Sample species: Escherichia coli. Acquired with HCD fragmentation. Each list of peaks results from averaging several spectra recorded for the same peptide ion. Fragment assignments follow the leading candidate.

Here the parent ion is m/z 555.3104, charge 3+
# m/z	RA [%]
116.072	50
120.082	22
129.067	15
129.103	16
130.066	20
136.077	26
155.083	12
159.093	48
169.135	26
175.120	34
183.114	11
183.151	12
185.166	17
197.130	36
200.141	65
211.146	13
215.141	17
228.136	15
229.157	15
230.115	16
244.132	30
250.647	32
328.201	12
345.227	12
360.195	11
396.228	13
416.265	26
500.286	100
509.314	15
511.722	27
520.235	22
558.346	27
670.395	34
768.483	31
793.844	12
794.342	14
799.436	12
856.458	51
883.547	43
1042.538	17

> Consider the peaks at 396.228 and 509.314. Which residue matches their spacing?
The distance between the peaks is 113.086, which fits the residue mass of leucine or isoleucine (L/I), 113.084.

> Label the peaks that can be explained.
y1 +R	175.120
y4 +PVE	500.286
y4^2+	250.647
y6 +GL	670.395
y7 +E	799.436
y8 +G	856.458
y9 +W	1042.538
b2 +AG	129.067
b5 +APV	396.228
b6 +I	509.314
immonium W	159.093

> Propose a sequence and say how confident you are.
  AGAPVILWGEGLPVER (prob. 99%)

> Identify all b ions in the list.
b2, b5 and b6.